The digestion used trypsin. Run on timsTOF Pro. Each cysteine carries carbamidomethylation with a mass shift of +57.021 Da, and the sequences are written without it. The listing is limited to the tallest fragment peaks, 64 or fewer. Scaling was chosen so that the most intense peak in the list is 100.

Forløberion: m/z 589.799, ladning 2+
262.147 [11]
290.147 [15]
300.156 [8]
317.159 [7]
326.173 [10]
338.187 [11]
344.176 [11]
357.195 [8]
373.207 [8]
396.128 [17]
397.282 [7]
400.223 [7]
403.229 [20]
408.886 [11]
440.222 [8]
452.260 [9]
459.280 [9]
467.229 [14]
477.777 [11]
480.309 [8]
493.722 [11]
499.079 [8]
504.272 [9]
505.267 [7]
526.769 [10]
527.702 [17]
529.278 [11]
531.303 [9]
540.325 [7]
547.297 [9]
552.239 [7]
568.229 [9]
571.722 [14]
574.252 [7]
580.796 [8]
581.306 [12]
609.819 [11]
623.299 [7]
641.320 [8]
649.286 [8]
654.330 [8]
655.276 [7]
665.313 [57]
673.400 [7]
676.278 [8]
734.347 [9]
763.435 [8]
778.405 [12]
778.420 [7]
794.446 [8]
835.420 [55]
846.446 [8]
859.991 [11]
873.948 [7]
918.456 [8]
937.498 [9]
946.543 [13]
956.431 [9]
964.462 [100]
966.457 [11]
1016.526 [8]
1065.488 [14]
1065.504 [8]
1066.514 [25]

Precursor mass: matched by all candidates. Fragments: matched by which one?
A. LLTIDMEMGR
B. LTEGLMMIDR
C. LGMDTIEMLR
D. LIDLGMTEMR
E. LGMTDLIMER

B: LTEGLMMIDR.

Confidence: confident
Peak assignments:
y2+ 290.15
internal EGL 300.16
b3-H2O+ 326.17
b3+ 344.18
y3+ 403.23
prec-H2O++ 580.80
y5+ 665.31
y6+ 778.41
y7+ 835.42
y8+ 964.46
y9+ 1065.50